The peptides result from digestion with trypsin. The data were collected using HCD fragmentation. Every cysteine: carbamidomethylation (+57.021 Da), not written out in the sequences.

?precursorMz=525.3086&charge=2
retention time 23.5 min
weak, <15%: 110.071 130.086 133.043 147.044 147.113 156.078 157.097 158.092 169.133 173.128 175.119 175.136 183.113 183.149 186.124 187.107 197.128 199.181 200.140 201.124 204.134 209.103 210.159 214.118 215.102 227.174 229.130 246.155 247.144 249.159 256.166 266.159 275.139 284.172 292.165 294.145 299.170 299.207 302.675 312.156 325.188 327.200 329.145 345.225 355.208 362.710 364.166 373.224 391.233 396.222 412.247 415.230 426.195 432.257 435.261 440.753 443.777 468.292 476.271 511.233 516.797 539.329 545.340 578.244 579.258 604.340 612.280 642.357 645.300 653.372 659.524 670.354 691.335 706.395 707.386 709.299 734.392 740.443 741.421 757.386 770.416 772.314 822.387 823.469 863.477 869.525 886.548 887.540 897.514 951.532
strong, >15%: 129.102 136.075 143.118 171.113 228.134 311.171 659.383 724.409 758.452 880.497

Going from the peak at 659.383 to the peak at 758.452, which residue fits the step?
The match is valine (V): gap 99.069, residue mass 99.068.

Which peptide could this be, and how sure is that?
{"YKVNLSVAR": "99%"}

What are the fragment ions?
imm Y (136.075) | y1-NH3+ (158.092) | y1+ (175.119) | y2-NH3+ (229.130) | y2+ (246.155) | b2-NH3+ (275.139) | b2+ (292.165) | int(VNL) (327.200) | y3+ (345.225) | b3-H2O+ (373.224) | b3+ (391.233) | y4-NH3+ (415.230) | y4+ (432.257) | y8-NH3++ (435.261) | y8++ (443.777) | parent-NH3++ (516.797) | y5+ (545.340) | y6-NH3+ (642.357) | y6+ (659.383) | y7-H2O+ (740.443) | y7-NH3+ (741.421) | y7+ (758.452) | y8-NH3+ (869.525) | y8+ (886.548)
Further peaks fit a co-eluting peptide: YLCTFCGK (2+), giving y1+ (147.113) | y2+ (204.134) | y3+ (364.166) | y4+ (511.233) | y5+ (612.280) | y6+ (772.314)